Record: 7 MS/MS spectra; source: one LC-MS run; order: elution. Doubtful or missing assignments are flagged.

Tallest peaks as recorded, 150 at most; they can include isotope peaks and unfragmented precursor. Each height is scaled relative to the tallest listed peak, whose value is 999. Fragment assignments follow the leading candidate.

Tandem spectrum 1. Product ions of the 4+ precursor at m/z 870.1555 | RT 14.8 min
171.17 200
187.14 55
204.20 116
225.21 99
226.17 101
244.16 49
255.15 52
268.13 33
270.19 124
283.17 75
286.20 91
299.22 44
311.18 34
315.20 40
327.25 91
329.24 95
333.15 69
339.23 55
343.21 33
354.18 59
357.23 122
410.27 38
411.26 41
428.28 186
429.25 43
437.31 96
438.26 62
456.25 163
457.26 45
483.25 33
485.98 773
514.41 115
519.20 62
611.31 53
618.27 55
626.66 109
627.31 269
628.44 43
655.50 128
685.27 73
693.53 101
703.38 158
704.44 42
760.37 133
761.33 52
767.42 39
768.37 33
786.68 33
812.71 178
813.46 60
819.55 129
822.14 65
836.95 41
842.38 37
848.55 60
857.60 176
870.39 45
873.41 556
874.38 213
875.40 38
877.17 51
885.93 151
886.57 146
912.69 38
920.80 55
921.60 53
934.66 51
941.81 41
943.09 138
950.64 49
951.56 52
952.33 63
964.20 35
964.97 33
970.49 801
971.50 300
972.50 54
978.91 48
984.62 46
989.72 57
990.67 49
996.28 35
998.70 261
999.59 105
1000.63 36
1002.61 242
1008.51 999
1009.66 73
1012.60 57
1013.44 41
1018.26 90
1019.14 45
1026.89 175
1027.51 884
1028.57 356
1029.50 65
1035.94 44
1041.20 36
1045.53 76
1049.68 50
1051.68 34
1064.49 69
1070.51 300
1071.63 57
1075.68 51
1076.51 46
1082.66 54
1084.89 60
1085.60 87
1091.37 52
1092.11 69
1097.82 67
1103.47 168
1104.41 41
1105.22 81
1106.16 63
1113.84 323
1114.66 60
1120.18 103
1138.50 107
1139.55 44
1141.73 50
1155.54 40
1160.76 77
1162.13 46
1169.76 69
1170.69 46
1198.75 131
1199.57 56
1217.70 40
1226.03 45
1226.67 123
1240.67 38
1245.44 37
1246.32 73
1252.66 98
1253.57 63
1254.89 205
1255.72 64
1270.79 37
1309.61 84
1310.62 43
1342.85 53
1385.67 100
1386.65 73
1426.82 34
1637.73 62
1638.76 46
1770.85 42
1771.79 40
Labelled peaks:
mz,ion
204.20,y2
333.15,y3
519.20,y5
703.38,y7
760.37,y8
873.41,y9
437.31,y9^2
970.49,y10
485.98,y10^2
1027.51,y11
514.41,y11^2
1155.54,y12
1252.66,y13
1309.61,y14
655.50,y14^2
819.55,y18^2
1198.75,y26^2
1426.82,y31^2
1008.51,y33^3
1070.51,y35^3
1103.47,y36^3
171.17,b2
270.19,b3
327.25,b4
456.25,b5
1082.66,b12
1113.84,b25^2
1254.89,b28^2
187.14,y2-NH3
315.20,y3-H2O
1138.50,y12-NH3
428.28,a5
457.26,b5 iso1
704.44,y7 iso1
761.33,y8 iso1
874.38,y9 iso1
971.50,y10 iso1
1028.57,y11 iso1
1310.62,y14 iso1
Rank 1: GLVGEP[+15.9949]GP[+15.9949]AGSKGESGNKGEP[+15.9949]GSAGPQGPP[+15.9949]GPSGEEGK [75%]

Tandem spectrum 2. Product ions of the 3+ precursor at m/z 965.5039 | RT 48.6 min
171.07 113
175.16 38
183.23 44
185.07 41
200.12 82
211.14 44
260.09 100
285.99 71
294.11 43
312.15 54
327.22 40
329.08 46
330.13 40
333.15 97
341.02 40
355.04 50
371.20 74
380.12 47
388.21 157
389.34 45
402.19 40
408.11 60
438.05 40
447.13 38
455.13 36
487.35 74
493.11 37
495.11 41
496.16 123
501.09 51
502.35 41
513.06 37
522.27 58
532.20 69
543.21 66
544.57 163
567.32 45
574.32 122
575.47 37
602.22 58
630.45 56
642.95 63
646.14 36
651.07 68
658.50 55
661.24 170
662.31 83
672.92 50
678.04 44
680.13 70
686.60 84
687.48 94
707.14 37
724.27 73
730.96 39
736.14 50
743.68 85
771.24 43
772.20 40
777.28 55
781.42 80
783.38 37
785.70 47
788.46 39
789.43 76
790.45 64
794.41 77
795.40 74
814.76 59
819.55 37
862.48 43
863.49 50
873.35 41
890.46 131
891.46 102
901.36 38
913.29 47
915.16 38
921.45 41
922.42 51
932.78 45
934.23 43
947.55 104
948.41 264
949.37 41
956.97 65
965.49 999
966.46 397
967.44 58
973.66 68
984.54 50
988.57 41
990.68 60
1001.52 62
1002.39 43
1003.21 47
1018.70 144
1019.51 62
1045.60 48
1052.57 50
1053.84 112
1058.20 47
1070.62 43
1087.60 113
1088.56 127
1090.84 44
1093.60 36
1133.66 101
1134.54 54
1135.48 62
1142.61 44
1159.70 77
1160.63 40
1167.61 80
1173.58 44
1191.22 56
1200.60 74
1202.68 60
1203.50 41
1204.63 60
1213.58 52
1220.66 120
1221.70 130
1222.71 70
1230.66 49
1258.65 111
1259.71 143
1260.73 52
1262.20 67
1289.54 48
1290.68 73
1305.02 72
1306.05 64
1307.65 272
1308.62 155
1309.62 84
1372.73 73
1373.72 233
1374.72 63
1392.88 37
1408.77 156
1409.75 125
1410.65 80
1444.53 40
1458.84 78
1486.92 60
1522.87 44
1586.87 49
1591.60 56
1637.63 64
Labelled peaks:
mz,ion
260.09,y2
388.21,y3
487.35,y4
574.32,y5
661.24,y6
789.43,y7
890.46,y8
1018.70,y9
1133.66,y10
1220.66,y11
1307.65,y12
1408.77,y13
171.07,b2
496.16,b5
781.42,b7
1258.65,b12
1372.73,b13
686.60,b13^2
743.68,b14^2
1586.87,b15
371.20,y3-NH3
1001.52,y9-NH3
948.41,b9-NH3
1230.66,a12
389.34,y3 iso1
575.47,y5 iso1
662.31,y6 iso1
949.37,b9-NH3 iso1
1019.51,y9 iso1
1134.54,y10 iso1
1308.62,y12 iso1
1409.75,y13 iso1
Rank 1: VADPIERPSPPVNLTSSDQTQSSVQLK via the M+1 peak [75%] / VADPIERPSPPVN[+0.9840]LTSSDQTQSSVQLK [10%]

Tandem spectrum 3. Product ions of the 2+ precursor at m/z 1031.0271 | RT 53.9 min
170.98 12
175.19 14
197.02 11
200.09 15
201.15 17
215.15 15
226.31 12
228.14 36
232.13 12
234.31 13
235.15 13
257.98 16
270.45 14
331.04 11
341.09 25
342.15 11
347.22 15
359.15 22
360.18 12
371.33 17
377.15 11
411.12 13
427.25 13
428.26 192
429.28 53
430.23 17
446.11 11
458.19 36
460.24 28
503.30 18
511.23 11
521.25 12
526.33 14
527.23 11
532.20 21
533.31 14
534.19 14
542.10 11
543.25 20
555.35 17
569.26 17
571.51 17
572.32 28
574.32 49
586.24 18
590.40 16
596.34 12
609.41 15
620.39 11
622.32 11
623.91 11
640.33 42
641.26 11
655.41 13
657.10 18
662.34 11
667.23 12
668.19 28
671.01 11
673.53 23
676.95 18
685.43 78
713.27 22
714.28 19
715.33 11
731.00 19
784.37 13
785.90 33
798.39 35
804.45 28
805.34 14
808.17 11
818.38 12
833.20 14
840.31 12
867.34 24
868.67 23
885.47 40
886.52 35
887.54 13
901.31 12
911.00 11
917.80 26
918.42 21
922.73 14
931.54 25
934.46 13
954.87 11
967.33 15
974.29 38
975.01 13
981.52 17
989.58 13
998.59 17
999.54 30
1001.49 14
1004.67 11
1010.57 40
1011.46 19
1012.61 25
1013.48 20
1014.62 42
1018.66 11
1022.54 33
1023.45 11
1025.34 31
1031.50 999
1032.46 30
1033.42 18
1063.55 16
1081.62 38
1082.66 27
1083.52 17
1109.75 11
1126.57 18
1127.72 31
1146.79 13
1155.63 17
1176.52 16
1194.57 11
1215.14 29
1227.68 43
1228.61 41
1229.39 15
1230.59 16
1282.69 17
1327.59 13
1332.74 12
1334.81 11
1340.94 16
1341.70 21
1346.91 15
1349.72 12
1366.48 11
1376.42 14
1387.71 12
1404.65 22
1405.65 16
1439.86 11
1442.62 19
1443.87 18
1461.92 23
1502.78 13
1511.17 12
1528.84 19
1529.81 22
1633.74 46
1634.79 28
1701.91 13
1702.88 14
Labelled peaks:
mz,ion
175.19,y1
232.13,y2
428.26,y4
543.25,y5
713.27,y7
784.37,y8
885.47,y9
998.59,y10
1127.72,y11
1228.61,y12
1341.70,y13
1529.81,y15
1701.91,y17
931.54,y18^2
200.09,b2
360.18,b3
532.20,b5
934.46,b9
1063.55,b10
1176.52,b11
1633.74,b16
215.15,y2-NH3
526.33,y5-NH3
981.52,y10-NH3
1387.71,b14-H2O
429.28,y4 iso1
1634.79,b16 iso1
1702.88,y17 iso1
Rank 1: KAC[+57.0215]GDSTLTQ[+0.9840]ITAGLDPVGR [65%] / KAC[+57.0215]GDSTLTQITAGLDPVGR via the M+1 peak [15%]
Deamidation and a 13C precursor both add about 1 Da.

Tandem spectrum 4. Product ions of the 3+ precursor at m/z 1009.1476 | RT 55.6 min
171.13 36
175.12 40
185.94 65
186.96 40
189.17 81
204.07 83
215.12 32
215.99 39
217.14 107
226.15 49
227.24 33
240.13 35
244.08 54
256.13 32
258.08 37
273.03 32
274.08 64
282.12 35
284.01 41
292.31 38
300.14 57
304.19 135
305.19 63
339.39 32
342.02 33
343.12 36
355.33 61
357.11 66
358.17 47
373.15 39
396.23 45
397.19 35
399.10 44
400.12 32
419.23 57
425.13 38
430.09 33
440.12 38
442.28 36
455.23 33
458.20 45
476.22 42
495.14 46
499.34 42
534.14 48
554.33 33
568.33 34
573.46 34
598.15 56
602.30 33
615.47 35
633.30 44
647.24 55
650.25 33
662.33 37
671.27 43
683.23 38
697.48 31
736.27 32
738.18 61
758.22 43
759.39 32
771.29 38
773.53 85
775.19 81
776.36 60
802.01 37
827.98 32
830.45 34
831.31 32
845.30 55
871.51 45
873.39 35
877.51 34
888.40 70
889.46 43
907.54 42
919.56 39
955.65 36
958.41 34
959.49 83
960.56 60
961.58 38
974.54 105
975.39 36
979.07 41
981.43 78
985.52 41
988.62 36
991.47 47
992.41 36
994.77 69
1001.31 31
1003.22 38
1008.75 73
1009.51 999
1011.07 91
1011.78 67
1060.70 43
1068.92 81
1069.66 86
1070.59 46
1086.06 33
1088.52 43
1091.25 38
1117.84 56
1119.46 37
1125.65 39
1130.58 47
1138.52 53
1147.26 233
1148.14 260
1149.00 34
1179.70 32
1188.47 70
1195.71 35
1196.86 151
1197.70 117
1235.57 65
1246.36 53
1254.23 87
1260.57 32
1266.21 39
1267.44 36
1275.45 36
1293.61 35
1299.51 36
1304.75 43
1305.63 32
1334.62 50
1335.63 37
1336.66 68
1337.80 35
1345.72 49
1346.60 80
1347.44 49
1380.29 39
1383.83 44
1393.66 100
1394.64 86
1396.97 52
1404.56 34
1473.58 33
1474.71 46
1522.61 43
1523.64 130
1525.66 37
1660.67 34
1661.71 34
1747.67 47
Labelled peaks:
mz,ion
175.12,y1
304.19,y2
419.23,y3
534.14,y4
647.24,y5
775.19,y6
888.40,y7
959.49,y8
1088.52,y9
1235.57,y10
1336.66,y11
1393.66,y12
830.45,y14^2
955.65,y16^2
1069.66,y18^2
1147.26,y20^2
1196.86,y21^2
217.14,b2
476.22,b5
1068.92,b20^2
1125.65,b21^2
1246.36,b23^2
300.14,b3-H2O
357.11,b4-H2O
458.20,b5-H2O
189.17,a2
889.46,y7 iso1
960.56,y8 iso1
1337.80,y11 iso1
1394.64,y12 iso1
Rank 1: SETGTRVGVVQ[+0.9840]YSHEGTFEAIQLDDER via the M+1 peak [85%]
Formula: C128H198N36O49
Calculated mass: 3023.4108 Da
Intensity explained: 25%

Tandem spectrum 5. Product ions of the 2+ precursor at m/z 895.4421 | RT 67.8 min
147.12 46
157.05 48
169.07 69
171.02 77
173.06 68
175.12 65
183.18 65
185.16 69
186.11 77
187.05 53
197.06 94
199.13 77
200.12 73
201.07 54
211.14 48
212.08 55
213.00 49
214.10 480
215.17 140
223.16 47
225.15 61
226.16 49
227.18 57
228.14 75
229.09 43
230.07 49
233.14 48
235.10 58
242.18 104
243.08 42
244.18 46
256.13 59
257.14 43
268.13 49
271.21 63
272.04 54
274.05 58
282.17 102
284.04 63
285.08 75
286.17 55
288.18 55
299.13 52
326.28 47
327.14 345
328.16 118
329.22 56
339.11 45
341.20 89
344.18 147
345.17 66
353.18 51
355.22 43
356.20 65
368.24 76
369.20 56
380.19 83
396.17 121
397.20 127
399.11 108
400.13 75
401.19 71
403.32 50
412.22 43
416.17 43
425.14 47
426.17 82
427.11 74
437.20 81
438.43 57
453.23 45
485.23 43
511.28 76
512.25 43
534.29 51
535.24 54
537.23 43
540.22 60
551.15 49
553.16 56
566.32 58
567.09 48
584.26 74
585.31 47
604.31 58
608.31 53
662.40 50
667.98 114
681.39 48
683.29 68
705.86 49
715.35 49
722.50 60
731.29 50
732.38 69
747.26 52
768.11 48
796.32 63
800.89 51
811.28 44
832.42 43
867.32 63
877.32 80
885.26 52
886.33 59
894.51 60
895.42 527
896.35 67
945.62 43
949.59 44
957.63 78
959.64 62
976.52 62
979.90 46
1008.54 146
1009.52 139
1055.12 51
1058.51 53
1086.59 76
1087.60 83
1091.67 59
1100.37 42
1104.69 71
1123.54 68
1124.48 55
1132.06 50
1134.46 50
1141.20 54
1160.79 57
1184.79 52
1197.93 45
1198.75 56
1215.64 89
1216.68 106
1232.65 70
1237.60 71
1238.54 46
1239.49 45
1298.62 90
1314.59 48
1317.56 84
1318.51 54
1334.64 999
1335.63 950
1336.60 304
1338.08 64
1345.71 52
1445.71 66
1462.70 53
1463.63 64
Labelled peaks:
mz,ion
175.12,y1
584.26,y4
731.29,y5
1008.54,y7
1123.54,y8
1237.60,y9
1334.64,y10
667.98,y10^2
1462.70,y11
214.10,b2
327.14,b3
1058.51,b9
256.13,y2-H2O
566.32,y4-H2O
1317.56,y10-NH3
197.06,b2-NH3
534.29,b5-H2O
535.24,b5-NH3
877.32,b8-H2O
186.11,a2
299.13,a3
437.20,y3 or b4-H2O
1124.48,y8 iso1
1238.54,y9 iso1
1318.51,y10-NH3 iso1
1335.63,y10 iso1
Rank 1: VNLQPNDNYFFYVR via the M+1 peak [98%]
Formula: C84H117N21O23
Calculated mass: 1787.8631 Da
Intensity explained: 34%

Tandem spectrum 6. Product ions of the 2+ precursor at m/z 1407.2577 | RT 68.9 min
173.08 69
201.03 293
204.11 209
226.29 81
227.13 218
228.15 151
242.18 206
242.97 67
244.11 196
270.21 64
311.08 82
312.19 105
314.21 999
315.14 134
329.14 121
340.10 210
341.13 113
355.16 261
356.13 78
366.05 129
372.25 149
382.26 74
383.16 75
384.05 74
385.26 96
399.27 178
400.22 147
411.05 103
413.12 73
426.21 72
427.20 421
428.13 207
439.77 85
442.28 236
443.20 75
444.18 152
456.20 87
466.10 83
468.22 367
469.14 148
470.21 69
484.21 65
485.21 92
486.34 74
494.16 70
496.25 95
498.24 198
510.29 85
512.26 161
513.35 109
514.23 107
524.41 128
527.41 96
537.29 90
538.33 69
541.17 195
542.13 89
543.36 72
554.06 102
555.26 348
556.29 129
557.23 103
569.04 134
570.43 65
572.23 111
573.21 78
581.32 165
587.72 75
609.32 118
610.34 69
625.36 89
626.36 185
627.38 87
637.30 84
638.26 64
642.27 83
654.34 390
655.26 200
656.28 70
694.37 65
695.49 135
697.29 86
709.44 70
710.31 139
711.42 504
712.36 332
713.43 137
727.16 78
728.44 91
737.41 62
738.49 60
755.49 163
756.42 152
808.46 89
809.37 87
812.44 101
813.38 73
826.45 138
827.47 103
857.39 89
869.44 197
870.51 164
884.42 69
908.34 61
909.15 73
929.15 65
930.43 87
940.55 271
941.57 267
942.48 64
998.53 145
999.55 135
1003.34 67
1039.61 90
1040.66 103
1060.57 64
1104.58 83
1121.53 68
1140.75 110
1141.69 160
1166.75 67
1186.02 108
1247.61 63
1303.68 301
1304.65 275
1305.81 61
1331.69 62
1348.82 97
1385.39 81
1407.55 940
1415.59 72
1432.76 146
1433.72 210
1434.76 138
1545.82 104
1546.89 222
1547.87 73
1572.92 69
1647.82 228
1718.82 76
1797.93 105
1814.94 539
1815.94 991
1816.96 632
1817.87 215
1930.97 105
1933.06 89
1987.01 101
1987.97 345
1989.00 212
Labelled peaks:
mz,ion
244.11,y2
372.25,y3
485.21,y4
711.42,y6
812.44,y7
869.44,y8
940.55,y9
1039.61,y10
1140.75,y11
1303.68,y12
1432.76,y13
1545.82,y14
1814.94,y17
1987.01,y19
201.03,b2
314.21,b3
427.20,b4
555.26,b5
654.34,b6
755.49,b7
826.45,b8
998.53,b10
1166.75,b12
227.13,y2-NH3
355.16,y3-NH3
694.37,y6-NH3
1797.93,y17-NH3
537.29,b5-H2O
637.30,b6-NH3
737.41,b7-H2O
808.46,b8-H2O
173.08,a2
399.27,a4
626.36,a6
356.13,y3-NH3 iso1
556.29,b5 iso1
655.26,b6 iso1
1304.65,y12 iso1
Rank 1: AELIQVTAGDPATLEYTVAGTPELKPK via the M+1 peak [99%]
Formula: C126H206N30O42
Calculated mass: 2811.4906 Da
Intensity explained: 34%

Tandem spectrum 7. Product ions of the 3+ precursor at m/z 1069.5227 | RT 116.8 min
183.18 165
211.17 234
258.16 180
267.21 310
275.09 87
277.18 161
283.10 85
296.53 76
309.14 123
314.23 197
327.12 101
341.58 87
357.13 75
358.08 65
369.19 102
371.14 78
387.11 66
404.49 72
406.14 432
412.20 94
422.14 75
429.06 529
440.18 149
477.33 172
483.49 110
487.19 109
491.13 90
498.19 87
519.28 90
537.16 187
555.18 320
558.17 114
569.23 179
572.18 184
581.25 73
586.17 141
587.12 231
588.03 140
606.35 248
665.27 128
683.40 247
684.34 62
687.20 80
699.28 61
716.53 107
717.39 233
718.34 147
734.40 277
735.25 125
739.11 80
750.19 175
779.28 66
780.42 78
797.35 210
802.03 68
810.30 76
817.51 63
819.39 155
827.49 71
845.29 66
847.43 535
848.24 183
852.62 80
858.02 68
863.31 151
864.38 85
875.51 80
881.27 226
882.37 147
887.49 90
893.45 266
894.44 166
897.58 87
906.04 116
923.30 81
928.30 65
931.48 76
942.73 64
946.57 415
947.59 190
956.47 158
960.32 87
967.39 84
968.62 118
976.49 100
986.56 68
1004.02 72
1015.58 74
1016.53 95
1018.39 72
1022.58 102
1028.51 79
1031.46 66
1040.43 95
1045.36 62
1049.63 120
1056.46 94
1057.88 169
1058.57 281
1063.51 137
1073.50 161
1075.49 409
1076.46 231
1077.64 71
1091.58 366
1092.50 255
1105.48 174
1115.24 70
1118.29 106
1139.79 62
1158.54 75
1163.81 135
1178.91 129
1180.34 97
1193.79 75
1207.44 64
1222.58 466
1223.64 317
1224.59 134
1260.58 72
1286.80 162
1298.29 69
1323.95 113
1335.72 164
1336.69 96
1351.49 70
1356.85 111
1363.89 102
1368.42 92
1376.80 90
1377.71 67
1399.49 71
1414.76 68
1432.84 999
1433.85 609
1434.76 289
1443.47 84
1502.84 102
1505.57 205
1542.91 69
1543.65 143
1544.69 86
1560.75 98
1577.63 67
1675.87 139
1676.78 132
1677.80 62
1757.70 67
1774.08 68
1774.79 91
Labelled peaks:
mz,ion
275.09,y2
406.14,y3
477.33,y4
606.35,y5
734.40,y6
847.43,y7
946.57,y8
1075.49,y9
1222.58,y10
1335.72,y11
1432.84,y12
1560.75,y13
1675.87,y14
810.30,b7
881.27,b8
1091.58,b10
887.49,b17^2
1180.34,b22^2
258.16,y2-NH3
1414.76,y12-H2O
1542.91,y13-H2O
277.18,b2-H2O
863.31,b8-H2O
960.32,b9-H2O
1073.50,b10-H2O
267.21,a2
735.25,y6 iso1
848.24,y7 iso1
864.38,b8-H2O iso1
882.37,b8 iso1
947.59,y8 iso1
1076.46,y9 iso1
1092.50,b10 iso1
1223.64,y10 iso1
1336.69,y11 iso1
1433.85,y12 iso1
1676.78,y14 iso1
Rank 1: MYPTDDSAPLPAGTLDQPLFEVIQEAMQK via the M+1 peak [90%]
Formula: C142H221N33O47S2
Calculated mass: 3204.5359 Da
Intensity explained: 40%

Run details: This one is from Homo sapiens. Label-free proteomic profiling of healthy human skeletal muscle biopsies from two groups, to describe molecular differences in muscle under physiological conditions. The proteomes of the two groups were compared as part of a combined morphological, transcriptomic and proteomic study. Enzyme used for proteolysis: trypsin. These are HCD spectra acquired on Orbitrap Fusion Lumos. Fragment tolerance: 0.5 m/z.